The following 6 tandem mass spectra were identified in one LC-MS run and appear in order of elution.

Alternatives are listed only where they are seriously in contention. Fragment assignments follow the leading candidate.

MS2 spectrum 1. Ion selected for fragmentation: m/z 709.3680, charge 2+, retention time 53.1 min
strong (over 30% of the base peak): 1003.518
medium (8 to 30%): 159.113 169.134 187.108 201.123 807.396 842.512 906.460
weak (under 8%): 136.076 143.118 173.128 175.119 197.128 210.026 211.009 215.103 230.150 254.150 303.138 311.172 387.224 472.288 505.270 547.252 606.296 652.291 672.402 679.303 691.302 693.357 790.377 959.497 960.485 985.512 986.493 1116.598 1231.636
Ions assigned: y9 = 1003.52, a2 = 159.11, b2 = 187.11, y7 = 807.40, internal-PV-CO = 169.13, y8 = 906.46, y9-NH3 = 986.49, y6 = 693.36, internal-PV = 197.13, y1 = 175.12, y11 = 1231.64, y9-H2O = 985.51, y10 = 1116.60, internal-PVN = 311.17, y7-NH3 = 790.38, y4 = 505.27, internal-VD = 215.10
Proposed sequence: SVDIPVNSTTQTR
Match probability: 0.99
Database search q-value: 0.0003

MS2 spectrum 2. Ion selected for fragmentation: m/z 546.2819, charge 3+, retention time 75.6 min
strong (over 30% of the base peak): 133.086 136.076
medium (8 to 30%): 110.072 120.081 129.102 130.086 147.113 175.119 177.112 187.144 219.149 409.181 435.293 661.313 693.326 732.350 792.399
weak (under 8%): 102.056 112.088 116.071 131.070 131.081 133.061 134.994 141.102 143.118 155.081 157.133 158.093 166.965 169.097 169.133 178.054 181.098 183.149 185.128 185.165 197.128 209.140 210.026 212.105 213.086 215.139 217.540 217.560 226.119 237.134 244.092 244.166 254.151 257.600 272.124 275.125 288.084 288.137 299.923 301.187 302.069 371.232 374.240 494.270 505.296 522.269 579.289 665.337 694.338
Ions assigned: y1-H2O = 129.10, b7 = 693.33, imm. H = 110.07, y8 = 732.35, y1 = 147.11, y7 = 661.31, b8 = 792.40, b4 = 409.18, y1-NH3 = 130.09, b2 = 237.13, a2 = 209.14, b5 = 522.27, a7 = 665.34, b6 = 579.29, y4 = 374.24, a5 = 494.27, internal-VGD = 272.12, internal-AGD = 244.09, internal-GDD = 288.08
Proposed sequence: HVGDLGNVIAGDDGVAK
Match probability: 0.99
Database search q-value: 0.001

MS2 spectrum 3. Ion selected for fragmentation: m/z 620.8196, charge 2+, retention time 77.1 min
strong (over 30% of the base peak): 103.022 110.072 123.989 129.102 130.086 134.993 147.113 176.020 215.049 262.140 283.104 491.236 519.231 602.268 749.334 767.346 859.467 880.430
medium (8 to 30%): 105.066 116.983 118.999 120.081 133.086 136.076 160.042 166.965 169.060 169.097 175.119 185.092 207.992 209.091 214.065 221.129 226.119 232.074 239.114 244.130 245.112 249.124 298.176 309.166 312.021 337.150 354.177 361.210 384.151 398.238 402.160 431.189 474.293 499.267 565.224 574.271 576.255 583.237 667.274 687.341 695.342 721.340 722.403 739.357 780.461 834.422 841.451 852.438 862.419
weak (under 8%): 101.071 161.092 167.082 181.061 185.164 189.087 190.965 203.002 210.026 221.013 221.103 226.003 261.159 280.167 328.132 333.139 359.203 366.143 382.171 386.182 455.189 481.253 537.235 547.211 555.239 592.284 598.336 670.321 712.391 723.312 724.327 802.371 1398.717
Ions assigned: b7-H2O = 749.33, imm. H = 110.07, y2 = 262.14, y1 = 147.11, b5 = 519.23, y1-H2O = 129.10, y1-NH3 = 130.09, b7 = 767.35, b3 = 283.10, b6-H2O = 602.27, b8 = 880.43, a5 = 491.24, y7 = 859.47, y3 = 361.21, a4 = 354.18, b8-H2O = 862.42, internal-TF = 249.12, imm. F = 120.08, a7 = 739.36, y7-H2O = 841.45, internal-HT = 239.11, internal-HTFL = 499.27, y2-H2O = 244.13, y2-NH3 = 245.11, y6 = 722.40, b2 = 169.06, y4 = 474.29, a8 = 852.44, internal-TF-CO = 221.13, imm. Q = 101.07, b4 = 382.17, internal-FL = 261.16, internal-HT-H2O = 221.10, b9-H2O++ = 481.25, internal-HTF = 386.18
Proposed sequence: [-17.0265]-QGNVHTFLVDK
Match probability: 0.99
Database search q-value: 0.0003

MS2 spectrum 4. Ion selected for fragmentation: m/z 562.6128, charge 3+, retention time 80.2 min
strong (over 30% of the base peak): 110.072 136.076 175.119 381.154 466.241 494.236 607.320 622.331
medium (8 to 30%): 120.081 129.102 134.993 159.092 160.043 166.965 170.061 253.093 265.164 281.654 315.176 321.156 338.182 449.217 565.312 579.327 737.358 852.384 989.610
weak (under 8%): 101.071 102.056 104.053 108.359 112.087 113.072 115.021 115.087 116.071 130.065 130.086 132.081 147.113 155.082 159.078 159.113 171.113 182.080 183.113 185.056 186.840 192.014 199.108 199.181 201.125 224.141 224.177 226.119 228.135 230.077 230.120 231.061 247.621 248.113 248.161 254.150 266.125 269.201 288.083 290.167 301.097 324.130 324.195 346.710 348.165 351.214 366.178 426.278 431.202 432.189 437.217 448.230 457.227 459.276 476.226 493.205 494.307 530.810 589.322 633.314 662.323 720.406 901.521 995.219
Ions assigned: y5 = 622.33, y3 = 466.24, b5 = 494.24, imm. H = 110.07, y1 = 175.12, b6 = 607.32, imm. Y = 136.08, internal-GAHD = 381.15, y4 = 565.31, internal-HD = 253.09, y2 = 338.18, y3-NH3 = 449.22, y6 = 737.36, y2-NH3 = 321.16, y7 = 852.38, a6 = 579.33, y3-H2O = 448.23, b5-H2O = 476.23, internal-GAH = 266.13, b3-H2O = 224.14, imm. Q = 101.07, b2 = 171.11, b7 = 720.41, internal-LN = 228.14, internal-ND = 230.08, internal-HDL = 366.18, internal-AHD = 324.13, internal-AHDL = 437.22, imm. R-NH3 = 112.09, internal-DD = 231.06, b5++ = 247.62, internal-DDG = 288.08
Proposed sequence: IGAHDLLNDDGVQYR
Match probability: 0.99
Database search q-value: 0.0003

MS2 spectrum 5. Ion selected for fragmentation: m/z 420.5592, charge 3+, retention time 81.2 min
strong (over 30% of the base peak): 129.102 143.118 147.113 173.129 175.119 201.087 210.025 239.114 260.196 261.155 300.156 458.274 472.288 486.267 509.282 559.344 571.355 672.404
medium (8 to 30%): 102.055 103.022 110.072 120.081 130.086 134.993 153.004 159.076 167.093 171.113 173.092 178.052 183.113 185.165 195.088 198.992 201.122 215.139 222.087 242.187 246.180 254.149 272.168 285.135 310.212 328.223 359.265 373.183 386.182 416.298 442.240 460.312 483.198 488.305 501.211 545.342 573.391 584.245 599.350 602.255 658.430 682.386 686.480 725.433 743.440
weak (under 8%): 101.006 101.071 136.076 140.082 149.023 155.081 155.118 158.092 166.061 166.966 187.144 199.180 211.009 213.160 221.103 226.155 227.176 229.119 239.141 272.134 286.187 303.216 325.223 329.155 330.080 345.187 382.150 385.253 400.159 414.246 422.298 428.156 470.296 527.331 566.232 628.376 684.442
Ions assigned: b2 = 239.11, y1-H2O = 129.10, y1 = 147.11, internal-VAE = 300.16, y5 = 559.34, y2 = 260.20, b4 = 501.21, b3 = 386.18, imm. H = 110.07, b5-H2O = 584.25, y1-NH3 = 130.09, y3 = 359.27, imm. F = 120.08, imm. E = 102.06, y4 = 488.31, b4-H2O = 483.20, y2-H2O = 242.19, b5 = 602.26, y4-H2O = 470.30, b2-H2O = 221.10, internal-HFD = 400.16
Proposed sequence: THFDTVAEVLK
Match probability: 0.99
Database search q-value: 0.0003
Probably co-isolated: RDTLLLELKR/3 at m/z 419.59, with y1 = 175.12, b2 = 272.13, y2 = 303.22, b3 = 373.18, y3 = 416.30, b4 = 486.27, y4 = 545.34, b5 = 599.35

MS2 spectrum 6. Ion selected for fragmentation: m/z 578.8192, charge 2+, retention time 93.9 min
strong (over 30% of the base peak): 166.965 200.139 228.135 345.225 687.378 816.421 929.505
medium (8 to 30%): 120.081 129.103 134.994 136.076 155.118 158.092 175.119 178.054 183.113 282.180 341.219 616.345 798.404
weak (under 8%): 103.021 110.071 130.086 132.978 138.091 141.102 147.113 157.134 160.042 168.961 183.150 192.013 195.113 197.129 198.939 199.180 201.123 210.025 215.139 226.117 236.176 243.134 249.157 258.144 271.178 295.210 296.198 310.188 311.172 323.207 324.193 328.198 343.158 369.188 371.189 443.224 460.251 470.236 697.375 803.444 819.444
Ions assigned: a2 = 200.14, y3 = 345.23, y8 = 816.42, y9 = 929.51, y7 = 687.38, b2 = 228.14, y1 = 175.12, y6 = 616.35, b3 = 341.22, y8-H2O = 798.40, y1-NH3 = 158.09, internal-IE = 243.13, internal-IE-CO = 215.14, y4 = 460.25, b3-H2O = 323.21, b3-NH3 = 324.19, y3-NH3 = 328.20, y4-NH3 = 443.22, y2-NH3 = 271.18
Proposed sequence: NLIEAGVDGLR
Match probability: 0.99
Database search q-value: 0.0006

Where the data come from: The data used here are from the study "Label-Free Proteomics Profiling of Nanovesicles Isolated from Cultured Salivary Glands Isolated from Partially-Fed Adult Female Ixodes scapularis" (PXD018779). Biological source: Ixodes scapularis. Digestion: trypsin. These spectra were measured on Q Exactive HF.